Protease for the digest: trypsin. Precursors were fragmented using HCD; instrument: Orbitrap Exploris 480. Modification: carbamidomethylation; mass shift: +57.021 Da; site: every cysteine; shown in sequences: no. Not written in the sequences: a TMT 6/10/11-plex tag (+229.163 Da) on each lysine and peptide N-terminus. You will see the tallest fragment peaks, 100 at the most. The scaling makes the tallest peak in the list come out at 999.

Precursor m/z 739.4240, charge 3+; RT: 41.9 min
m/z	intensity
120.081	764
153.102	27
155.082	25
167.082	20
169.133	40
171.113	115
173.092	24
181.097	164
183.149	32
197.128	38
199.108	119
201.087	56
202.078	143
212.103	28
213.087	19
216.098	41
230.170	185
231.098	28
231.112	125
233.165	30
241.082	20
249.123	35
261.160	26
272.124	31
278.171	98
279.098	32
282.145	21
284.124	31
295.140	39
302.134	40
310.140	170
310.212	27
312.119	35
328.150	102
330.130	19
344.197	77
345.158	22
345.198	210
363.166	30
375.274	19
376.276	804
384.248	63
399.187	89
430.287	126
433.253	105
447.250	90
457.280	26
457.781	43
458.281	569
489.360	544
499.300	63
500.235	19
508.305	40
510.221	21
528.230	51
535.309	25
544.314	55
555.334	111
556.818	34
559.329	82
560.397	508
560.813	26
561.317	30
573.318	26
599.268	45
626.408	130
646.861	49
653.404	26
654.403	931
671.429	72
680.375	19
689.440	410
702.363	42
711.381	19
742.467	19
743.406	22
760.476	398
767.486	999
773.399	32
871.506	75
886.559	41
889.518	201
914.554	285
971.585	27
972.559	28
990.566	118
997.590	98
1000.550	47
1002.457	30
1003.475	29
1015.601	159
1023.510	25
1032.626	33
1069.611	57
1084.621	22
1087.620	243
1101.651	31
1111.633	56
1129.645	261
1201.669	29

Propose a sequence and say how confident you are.
DIPVLFTNPTEAEAIK (0.99)

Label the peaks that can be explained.
376.28 (y_1); 489.36 (y_2); 560.40 (y_3); 689.44 (y_4); 760.48 (y_5); 889.52 (y_6); 990.57 (y_7); 1087.62 (y_8); 544.31 (y_8^2); 1201.67 (y_9); 345.20 (b_1); 458.28 (b_2); 555.33 (b_3); 654.40 (b_4); 767.49 (b_5); 914.55 (b_6); 1015.60 (b_7); 1129.65 (b_8); 671.43 (y_4-H2O); 742.47 (y_5-H2O); 871.51 (y_6-H2O); 972.56 (y_7-H2O); 1069.61 (y_8-H2O); 535.31 (y_8-H2O^2); 997.59 (b_7-H2O); 1111.63 (b_8-H2O); 430.29 (a_2); 626.41 (a_4); 886.56 (a_6); 1101.65 (a_8); 169.13 (int. PV-CO); 171.11 (int. PT-CO); 173.09 (int. EA-CO); 181.10 (int. PT-H2O); 197.13 (int. PV); 199.11 (int. PT); 201.09 (int. EA); 212.10 (int. NP); 213.09 (int. TE-H2O); 216.10 (int. TN); 231.10 (int. TE); 231.11 (int. FT-H2O); 233.17 (int. LF-CO); 249.12 (int. FT); 261.16 (int. LF); 272.12 (int. AEA); 284.12 (int. TEA-H2O); 302.13 (int. TEA); 310.14 (int. PTE-H2O); 310.21 (int. IPV); 312.12 (int. EAE-H2O); 328.15 (int. PTE); 330.13 (int. EAE); 345.16 (int. FTN-H2O); 363.17 (int. FTN); 399.19 (int. PTEA); 457.28 (int. PVLF); 528.23 (int. PTEAE); 599.27 (int. PTEAEA); 120.08 (immonium F); 230.17 (intact tag)

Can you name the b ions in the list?
b1, b2, b3, b4, b5, b6, b7 and b8.

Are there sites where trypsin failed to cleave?
No missed cleavages.

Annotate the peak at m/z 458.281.
Assignment for m/z 458.281: b_2, i.e. the first 2 residues (DI), charge 1+.